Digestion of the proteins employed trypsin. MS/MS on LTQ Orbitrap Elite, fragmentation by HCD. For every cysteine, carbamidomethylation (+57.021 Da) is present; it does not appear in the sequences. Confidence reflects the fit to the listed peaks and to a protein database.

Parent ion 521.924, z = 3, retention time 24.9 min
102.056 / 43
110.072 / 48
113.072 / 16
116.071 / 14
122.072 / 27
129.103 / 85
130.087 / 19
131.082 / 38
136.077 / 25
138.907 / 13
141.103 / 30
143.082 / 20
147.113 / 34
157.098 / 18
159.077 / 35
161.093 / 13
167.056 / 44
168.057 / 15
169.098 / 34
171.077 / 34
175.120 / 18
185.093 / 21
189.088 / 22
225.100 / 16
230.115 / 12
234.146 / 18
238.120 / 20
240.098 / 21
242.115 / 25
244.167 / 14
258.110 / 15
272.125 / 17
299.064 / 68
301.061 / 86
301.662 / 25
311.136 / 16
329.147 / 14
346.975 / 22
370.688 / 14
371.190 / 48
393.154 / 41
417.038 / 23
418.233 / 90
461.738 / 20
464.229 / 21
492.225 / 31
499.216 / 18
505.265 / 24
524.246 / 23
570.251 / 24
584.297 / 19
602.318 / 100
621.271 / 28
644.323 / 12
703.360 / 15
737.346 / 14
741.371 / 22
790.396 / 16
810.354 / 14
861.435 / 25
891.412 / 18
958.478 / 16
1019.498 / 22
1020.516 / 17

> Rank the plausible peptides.
ASTSTSAPASTPSPSSK, probability 0.99

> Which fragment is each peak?
129.103 is y1-H2O, 130.087 is y1-NH3, 131.082 is a2, 147.113 is y1, 159.077 is b2, 161.093 is y3^2, 234.146 is y2, 242.115 is b3-H2O, 272.125 is int(SPS), 301.662 is y6^2, 329.147 is b4-H2O, 418.233 is y4, 505.265 is y5, 602.318 is y6, 703.360 is y7, 790.396 is y8, 861.435 is y9, 958.478 is y10